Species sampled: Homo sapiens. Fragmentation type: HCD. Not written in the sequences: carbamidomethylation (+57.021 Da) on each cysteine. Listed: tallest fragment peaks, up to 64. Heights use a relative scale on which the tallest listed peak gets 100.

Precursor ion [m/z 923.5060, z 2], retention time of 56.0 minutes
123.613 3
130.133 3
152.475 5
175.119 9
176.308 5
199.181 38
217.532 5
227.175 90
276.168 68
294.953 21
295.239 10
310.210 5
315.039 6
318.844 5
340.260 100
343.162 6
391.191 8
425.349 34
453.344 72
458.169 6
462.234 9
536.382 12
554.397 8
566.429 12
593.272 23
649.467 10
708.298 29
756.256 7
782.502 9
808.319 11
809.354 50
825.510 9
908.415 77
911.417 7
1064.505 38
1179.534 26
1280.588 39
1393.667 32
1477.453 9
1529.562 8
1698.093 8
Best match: ILLILTDGVVTDMADTR
ID confidence: 0.99
Lower-ranked matches: nothing close
Formula: C80H140N20O27S; Theoretical neutral mass: 1844.9918 Da; Error: +3.1 ppm; Matched intensity: 83%; Organism: Homo sapiens; Precursor neutral mass: 1844.997 Da; Order taken from the database: G8-V9
Peak labels: 175.119 y1 | 199.181 a2 | 227.175 b2 | 276.168 y2 | 340.260 b3 | 391.191 y3 | 425.349 a4 | 453.344 b4 | 462.234 y4 | 566.429 b5 | 593.272 y5 | 649.467 b6-H2O | 708.298 y6 | 782.502 b7 | 809.354 y7 | 908.415 y8 | 1064.505 y10 | 1179.534 y11 | 1280.588 y12 | 1393.667 y13